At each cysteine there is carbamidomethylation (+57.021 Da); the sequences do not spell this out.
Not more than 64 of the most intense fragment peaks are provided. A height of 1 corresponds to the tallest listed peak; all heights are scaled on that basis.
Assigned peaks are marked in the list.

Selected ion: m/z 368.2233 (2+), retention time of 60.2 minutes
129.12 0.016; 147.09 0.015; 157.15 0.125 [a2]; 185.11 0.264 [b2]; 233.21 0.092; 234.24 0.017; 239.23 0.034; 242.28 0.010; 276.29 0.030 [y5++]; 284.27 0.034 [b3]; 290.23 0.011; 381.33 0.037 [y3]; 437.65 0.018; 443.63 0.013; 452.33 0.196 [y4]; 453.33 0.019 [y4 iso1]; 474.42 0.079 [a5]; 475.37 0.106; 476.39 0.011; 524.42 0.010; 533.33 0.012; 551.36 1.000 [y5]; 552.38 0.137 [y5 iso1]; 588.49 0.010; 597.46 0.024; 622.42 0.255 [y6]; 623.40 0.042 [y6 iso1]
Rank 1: IAVAFSK, very high
Mods: none | Formula: C35H58N8O9 | Precursor mass error: -0.9 ppm | Intensity explained: 85% | Bonds covered: 4 of 6 | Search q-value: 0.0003 | Protein: Ribonuclease H (rnhA, A0A150WSM5) | Position in protein: 143-149 | Species: Bdellovibrio bacteriovorus

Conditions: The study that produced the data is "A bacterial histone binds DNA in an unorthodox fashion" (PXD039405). Conditions of this sample: organism: Bdellovibrio bacteriovorus; material: cells; extract: sucrose gradient top fraction (soluble cytosolic proteins); method: LTQ Orbitrap Velos, CID, 120 min stepped gradient. Digest: trypsin. Precursor fragmentation: CID. Fragment masses are of low resolution, good to about 0.5 m/z.